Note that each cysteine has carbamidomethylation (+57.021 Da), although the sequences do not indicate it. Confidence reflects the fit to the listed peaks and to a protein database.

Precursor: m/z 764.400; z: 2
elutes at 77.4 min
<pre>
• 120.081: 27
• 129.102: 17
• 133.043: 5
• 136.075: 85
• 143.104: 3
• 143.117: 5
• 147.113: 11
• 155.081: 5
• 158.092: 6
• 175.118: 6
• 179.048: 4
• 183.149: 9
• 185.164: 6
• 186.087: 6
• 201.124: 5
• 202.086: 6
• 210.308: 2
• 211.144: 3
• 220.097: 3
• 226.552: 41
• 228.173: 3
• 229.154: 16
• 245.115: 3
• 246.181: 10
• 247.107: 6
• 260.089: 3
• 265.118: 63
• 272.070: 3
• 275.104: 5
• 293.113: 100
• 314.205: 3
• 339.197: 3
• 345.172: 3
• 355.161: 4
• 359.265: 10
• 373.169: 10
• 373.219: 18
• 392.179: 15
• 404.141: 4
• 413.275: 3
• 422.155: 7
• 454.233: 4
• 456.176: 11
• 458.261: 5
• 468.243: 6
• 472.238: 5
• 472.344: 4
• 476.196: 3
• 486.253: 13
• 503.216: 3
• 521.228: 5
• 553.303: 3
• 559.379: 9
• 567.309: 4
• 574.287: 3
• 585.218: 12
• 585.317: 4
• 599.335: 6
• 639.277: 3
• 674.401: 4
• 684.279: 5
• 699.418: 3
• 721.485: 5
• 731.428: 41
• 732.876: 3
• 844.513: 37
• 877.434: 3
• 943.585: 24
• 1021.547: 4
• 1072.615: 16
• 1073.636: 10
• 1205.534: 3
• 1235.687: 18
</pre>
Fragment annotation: 147.113 is y1+, 246.181 is y2+, 359.265 is y3+, 472.344 is y4+, 559.379 is y5+, 674.401 is y6+, 731.428 is y7+, 844.513 is y8+, 943.585 is y9+, 1072.615 is y10+, 1235.687 is y11+, 293.113 is b2+, 456.176 is b3+, 585.218 is b4+, 129.102 is y1-H2O+, 229.154 is y2-NH3+, 275.104 is b2-H2O+, 265.118 is a2+, 201.124 is int. SI, 260.089 is int. GDS, 314.205 is int. SII, 373.169 is int. IGDS, 392.179 is int. YEV, 413.275 is int. SIIV, 422.155 is int. EYE, 521.228 is int. EYEV, 136.075 is immonium Y
Interpretation: YEYEVIGDSIIVK
Estimated probability: 0.99
Not ruled out: none close
Theoretical neutral mass: 1526.7868 Da
Cleavages seen: 11 of 12
Protein match: Dipeptidase PepV (CBS1_03645, A0ABX5QR39)
Organism: Fervidobacterium changbaicum

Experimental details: The sample derives from Fervidobacterium changbaicum. Experimental condition: strain: CBS-1; genome: CP026721. For digestion, trypsin was used. Data acquired on Orbitrap Exploris 480.